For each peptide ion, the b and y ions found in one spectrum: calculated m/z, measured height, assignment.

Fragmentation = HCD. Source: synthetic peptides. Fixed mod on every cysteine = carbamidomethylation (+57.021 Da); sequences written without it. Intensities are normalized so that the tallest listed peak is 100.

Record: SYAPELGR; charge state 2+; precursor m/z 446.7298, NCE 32
m/z 571.320 intensidad 100 "y5"
m/z 642.357 intensidad 58 "y6"
m/z 251.103 intensidad 49 "b2"
m/z 286.164 intensidad 46 "y5^2+"
m/z 345.224 intensidad 23 "y3"
m/z 474.267 intensidad 19 "y4"
m/z 175.119 intensidad 5 "y1"
m/z 322.140 intensidad 4 "b3"
m/z 232.140 intensidad 4 "y2"
m/z 321.682 intensidad 3 "y6^2+"
m/z 805.420 intensidad 1 "y7"

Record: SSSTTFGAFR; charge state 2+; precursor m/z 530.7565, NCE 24
m/z 698.362 intensidad 100 "y6"
m/z 597.314 intensidad 87 "y5"
m/z 450.246 intensidad 64 "y4"
m/z 886.442 intensidad 47 "y8"
m/z 799.410 intensidad 41 "y7"
m/z 175.071 intensidad 37 "b2"
m/z 443.725 intensidad 19 "y8^2+"
m/z 487.241 intensidad 15 "y9^2+"
m/z 363.151 intensidad 13 "b4"
m/z 175.119 intensidad 12 "y1"
m/z 322.187 intensidad 11 "y2"
m/z 464.199 intensidad 9 "b5"
m/z 393.224 intensidad 6 "y3"
m/z 400.208 intensidad 6 "y7^2+"
m/z 262.103 intensidad 6 "b3"
m/z 611.267 intensidad 6 "b6"
m/z 349.685 intensidad 4 "y6^2+"

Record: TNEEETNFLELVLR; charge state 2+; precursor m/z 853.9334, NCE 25
m/z 1104.641 intensidad 100 "y9"
m/z 1233.684 intensidad 77 "y10"
m/z 742.482 intensidad 73 "y6"
m/z 1003.594 intensidad 68 "y8"
m/z 216.098 intensidad 65 "b2"
m/z 288.203 intensidad 64 "y2"
m/z 629.398 intensidad 61 "y5"
m/z 1362.726 intensidad 59 "y11"
m/z 889.551 intensidad 55 "y7"
m/z 345.140 intensidad 54 "b3"
m/z 500.355 intensidad 52 "y4"
m/z 387.271 intensidad 48 "y3"
m/z 1491.769 intensidad 40 "y12"
m/z 474.183 intensidad 37 "b4"
m/z 603.226 intensidad 31 "b5"
m/z 175.119 intensidad 26 "y1"
m/z 965.385 intensidad 15 "b8"
m/z 704.273 intensidad 13 "b6"
m/z 746.388 intensidad 13 "y12^2+"
m/z 1207.511 intensidad 9 "b10"
m/z 818.316 intensidad 8 "b7"
m/z 1078.469 intensidad 8 "b9"
m/z 1419.664 intensidad 7 "b12"
m/z 1320.595 intensidad 7 "b11"
m/z 803.410 intensidad 6 "y13^2+"
m/z 1532.748 intensidad 3 "b13"
m/z 681.867 intensidad 2 "y11^2+"
m/z 617.346 intensidad 1 "y10^2+"

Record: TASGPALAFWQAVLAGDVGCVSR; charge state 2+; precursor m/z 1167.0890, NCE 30
m/z 1033.510 intensidad 100 "y10"
m/z 677.340 intensidad 87 "y6"
m/z 849.388 intensidad 80 "y8"
m/z 920.425 intensidad 79 "y9"
m/z 1203.615 intensidad 68 "y12"
m/z 1517.753 intensidad 62 "y14"
m/z 1331.674 intensidad 58 "y13"
m/z 1132.578 intensidad 56 "y11"
m/z 1664.821 intensidad 38 "y15"
m/z 1735.858 intensidad 33 "y16"
m/z 578.271 intensidad 28 "y5"
m/z 598.320 intensidad 21 "b7"
m/z 816.425 intensidad 17 "b9"
m/z 792.367 intensidad 16 "y7"
m/z 669.357 intensidad 13 "b8"
m/z 175.119 intensidad 11 "y1"
m/z 262.151 intensidad 10 "y2"
m/z 1002.504 intensidad 10 "b10"
m/z 361.219 intensidad 8 "y3"
m/z 1201.600 intensidad 8 "b12"
m/z 485.235 intensidad 8 "b6"
m/z 1130.563 intensidad 4 "b11"
m/z 521.250 intensidad 3 "y4"
m/z 1300.668 intensidad 3 "b13"
m/z 173.092 intensidad 3 "b2"
m/z 1484.790 intensidad 3 "b15"
m/z 1848.943 intensidad 3 "y17"

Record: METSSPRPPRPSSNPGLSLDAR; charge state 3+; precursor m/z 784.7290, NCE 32
m/z 1054.016 intensidad 100 "b20^2+"
m/z 246.156 intensidad 98 "y2"
m/z 782.416 intensidad 10 "y15^2+"
m/z 175.119 intensidad 8 "y1"
m/z 261.090 intensidad 8 "b2"
m/z 828.457 intensidad 8 "y8"
m/z 789.356 intensidad 5 "b7"
m/z 762.865 intensidad 5 "b14^2+"
m/z 570.285 intensidad 5 "b10^2+"
m/z 1213.617 intensidad 4 "y12"
m/z 362.138 intensidad 4 "b3"
m/z 996.502 intensidad 3 "b19^2+"
m/z 607.312 intensidad 3 "y12^2+"
m/z 1029.532 intensidad 2 "y10"

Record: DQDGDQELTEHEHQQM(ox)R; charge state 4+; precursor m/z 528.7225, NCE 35
m/z 606.265 intensidad 100 "y9^2+"
m/z 244.093 intensidad 66 "b2"
m/z 662.807 intensidad 53 "y10^2+"
m/z 491.220 intensidad 49 "y7^2+"
m/z 727.328 intensidad 27 "y11^2+"
m/z 175.119 intensidad 25 "y1"
m/z 555.741 intensidad 24 "y8^2+"
m/z 578.271 intensidad 14 "y4"
m/z 715.330 intensidad 14 "y5"
m/z 404.512 intensidad 13 "y9^3+"
m/z 416.141 intensidad 13 "b4"
m/z 450.213 intensidad 11 "y3"
m/z 359.120 intensidad 10 "b3"
m/z 442.207 intensidad 10 "y10^3+"
m/z 531.168 intensidad 9 "b5"
m/z 844.373 intensidad 7 "y6"
m/z 566.250 intensidad 6 "y13^3+"
m/z 791.357 intensidad 6 "y12^2+"
m/z 422.690 intensidad 6 "y6^2+"
m/z 358.169 intensidad 6 "y5^2+"
m/z 585.257 intensidad 5 "y14^3+"
m/z 322.154 intensidad 4 "y2"
m/z 239.115 intensidad 3 "y5^3+"
m/z 327.815 intensidad 3 "y7^3+"
m/z 623.599 intensidad 3 "y15^3+"
m/z 527.907 intensidad 3 "y12^3+"
m/z 788.269 intensidad 3 "b7"
m/z 659.227 intensidad 3 "b6"
m/z 981.432 intensidad 2 "y7"
m/z 289.639 intensidad 2 "y4^2+"
m/z 485.221 intensidad 1 "y11^3+"
m/z 370.830 intensidad 1 "y8^3+"

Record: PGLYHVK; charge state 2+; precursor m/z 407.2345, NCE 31
m/z 716.409 intensidad 100 "y6"
m/z 147.113 intensidad 41 "y1"
m/z 568.288 intensidad 41 "b5"
m/z 155.081 intensidad 30 "b2"
m/z 284.648 intensidad 21 "b5^2+"
m/z 546.303 intensidad 19 "y4"
m/z 383.240 intensidad 18 "y3"
m/z 246.181 intensidad 16 "y2"
m/z 268.166 intensidad 15 "b3"
m/z 659.388 intensidad 11 "y5"
m/z 667.356 intensidad 10 "b6"
m/z 431.229 intensidad 9 "b4"

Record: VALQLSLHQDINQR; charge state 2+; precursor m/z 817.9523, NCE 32
m/z 1110.565 intensidad 100 "y9"
m/z 910.449 intensidad 73 "y7"
m/z 1223.649 intensidad 57 "y10"
m/z 773.390 intensidad 42 "y6"
m/z 171.113 intensidad 33 "b2"
m/z 1023.533 intensidad 33 "y8"
m/z 455.728 intensidad 32 "y7^2+"
m/z 645.331 intensidad 28 "y5"
m/z 175.119 intensidad 28 "y1"
m/z 530.305 intensidad 27 "y4"
m/z 412.255 intensidad 27 "b4"
m/z 732.900 intensidad 23 "y12^2+"
m/z 284.197 intensidad 21 "b3"
m/z 768.418 intensidad 18 "y13^2+"
m/z 862.515 intensidad 17 "b8"

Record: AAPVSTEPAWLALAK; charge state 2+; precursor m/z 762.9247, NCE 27
m/z 691.888 intensidad 100 "y13^2+"
m/z 1186.647 intensidad 50 "y11"
m/z 869.524 intensidad 48 "y8"
m/z 240.134 intensidad 18 "b3"
m/z 1099.615 intensidad 15 "y10"
m/z 339.203 intensidad 10 "b4"
m/z 998.567 intensidad 10 "y9"
m/z 1285.715 intensidad 9 "y12"
m/z 147.113 intensidad 6 "y1"
m/z 402.271 intensidad 6 "y4"
m/z 218.150 intensidad 5 "y2"
m/z 426.235 intensidad 4 "b5"
m/z 727.406 intensidad 4 "y14^2+"
m/z 656.325 intensidad 4 "b7"
m/z 1382.768 intensidad 3 "y13"
m/z 331.234 intensidad 3 "y3"
m/z 143.081 intensidad 2 "b2"
m/z 527.282 intensidad 2 "b6"